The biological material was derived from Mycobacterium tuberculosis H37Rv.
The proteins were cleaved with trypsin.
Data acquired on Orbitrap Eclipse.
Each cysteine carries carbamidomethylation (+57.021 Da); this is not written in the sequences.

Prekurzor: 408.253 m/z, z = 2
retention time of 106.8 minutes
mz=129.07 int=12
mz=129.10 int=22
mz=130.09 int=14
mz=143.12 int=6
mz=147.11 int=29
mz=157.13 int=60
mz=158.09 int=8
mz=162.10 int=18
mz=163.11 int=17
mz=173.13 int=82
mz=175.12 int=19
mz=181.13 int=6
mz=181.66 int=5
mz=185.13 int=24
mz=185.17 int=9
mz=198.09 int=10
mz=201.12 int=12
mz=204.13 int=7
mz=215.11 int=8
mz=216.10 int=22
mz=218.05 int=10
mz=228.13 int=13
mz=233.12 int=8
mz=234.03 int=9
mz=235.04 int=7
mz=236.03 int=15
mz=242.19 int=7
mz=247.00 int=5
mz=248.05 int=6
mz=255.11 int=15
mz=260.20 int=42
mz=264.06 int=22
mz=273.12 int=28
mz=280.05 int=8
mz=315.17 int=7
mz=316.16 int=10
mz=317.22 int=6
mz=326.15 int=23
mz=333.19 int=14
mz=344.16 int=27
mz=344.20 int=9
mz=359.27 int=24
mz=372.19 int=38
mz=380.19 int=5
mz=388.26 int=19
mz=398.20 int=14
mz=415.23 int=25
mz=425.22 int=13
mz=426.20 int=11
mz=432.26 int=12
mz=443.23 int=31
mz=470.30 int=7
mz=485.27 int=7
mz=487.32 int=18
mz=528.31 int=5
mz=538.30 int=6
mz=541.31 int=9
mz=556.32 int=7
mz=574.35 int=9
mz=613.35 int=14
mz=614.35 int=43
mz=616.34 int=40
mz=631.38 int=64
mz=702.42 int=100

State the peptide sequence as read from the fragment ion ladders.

Precursor at m/z 408.253 and 2+, hence neutral mass 814.491 Da.

y series, C-terminal residue first, counted from water plus a proton (19.018):
y1 147.11: +128.09 = K
y2 260.20: +113.09 = L/I
y3 359.27: +99.07 = V
y4 487.32: +128.05 = Q
y5 574.35: +87.03 = S
y6 631.38: +57.03 = G
y7 702.42: +71.04 = A
From the end of the y ladder to the whole peptide (MH+): 113.08 = L/I

The matching sequence is IAGSQVLK, which has a calculated mass of 814.491 Da. The mass differences alone cannot distinguish L from I.

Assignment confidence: 0.99
Fragment ions:
147.11,y1
260.20,y2
359.27,y3
487.32,y4
574.35,y5
631.38,y6
702.42,y7
185.13,b2
129.10,y1-18
130.09,y1-17
242.19,y2-18
470.30,y4-17
614.35,y6-17
538.30,b6-18
157.13,a2
198.09,int(AGS-18)
216.10,int(AGS)
255.11,int(GSQ-18)
273.12,int(GSQ)
315.17,int(SQV)
344.16,int(AGSQ)
372.19,int(GSQV)